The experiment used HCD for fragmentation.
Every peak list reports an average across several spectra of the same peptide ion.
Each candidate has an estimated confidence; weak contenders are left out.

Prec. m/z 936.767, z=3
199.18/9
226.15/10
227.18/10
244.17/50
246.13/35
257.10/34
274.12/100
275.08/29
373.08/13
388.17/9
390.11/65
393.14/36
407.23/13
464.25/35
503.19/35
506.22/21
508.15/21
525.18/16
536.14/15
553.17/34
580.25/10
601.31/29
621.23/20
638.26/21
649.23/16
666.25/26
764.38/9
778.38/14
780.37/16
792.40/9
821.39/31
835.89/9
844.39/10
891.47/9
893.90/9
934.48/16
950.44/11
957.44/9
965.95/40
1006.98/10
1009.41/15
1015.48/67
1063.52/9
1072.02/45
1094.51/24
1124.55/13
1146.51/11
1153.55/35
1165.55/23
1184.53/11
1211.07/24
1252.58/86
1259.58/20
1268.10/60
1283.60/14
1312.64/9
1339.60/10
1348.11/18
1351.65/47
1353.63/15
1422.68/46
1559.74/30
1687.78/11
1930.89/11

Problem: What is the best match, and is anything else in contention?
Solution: IC[Carbamidomethyl]NDYIVNEQHAVSAC[Carbamidomethyl]LGYHGYPK
Probability: 0.99
Lower-ranked matches: nothing close

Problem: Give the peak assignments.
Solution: 244.17: y2 +PK; 407.23: y3 +Y; 464.25: y4 +G; 601.31: y5 +H; 764.38: y6 +Y; 821.39: y7 +G; 934.48: y8 +L; 1094.51: y9 +C[Carbamidomethyl]; 1165.55: y10 +A; 1252.58: y11 +S; 1351.65: y12 +V; 1422.68: y13 +A; 1559.74: y14 +H; 780.37: y14++; 1930.89: y17 +NEQ; 965.95: y17++; 1015.48: y18++ +V; 1072.02: y19++ +I; 1153.55: y20++ +Y; 1211.07: y21++ +D; 1268.10: y22++ +N; 1348.11: y23++ +C[Carbamidomethyl]; 274.12: b2 +IC[Carbamidomethyl]; 388.17: b3 +N; 503.19: b4 +D; 666.25: b5 +Y; 226.15: y2-H2O; 835.89: y15-NH3++; 957.44: y17-NH3++; 1006.98: y18-NH3++; 1063.52: y19-NH3++; 1259.58: y22-NH3++; 1339.60: y23-NH3++; 649.23: b5-NH3; 246.13: a2; 638.26: a5; 275.08: internal-C[Carbamidomethyl]N; 390.11: internal-C[Carbamidomethyl]ND; 393.14: internal-NDY; 506.22: internal-NDYI; 553.17: internal-C[Carbamidomethyl]NDY

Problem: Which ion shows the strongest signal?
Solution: The ion b2 gives the peak at m/z 274.12; it corresponds to the first 2 residues (IC), charge 1+.

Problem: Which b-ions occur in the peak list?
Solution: b2, b3, b4 and b5.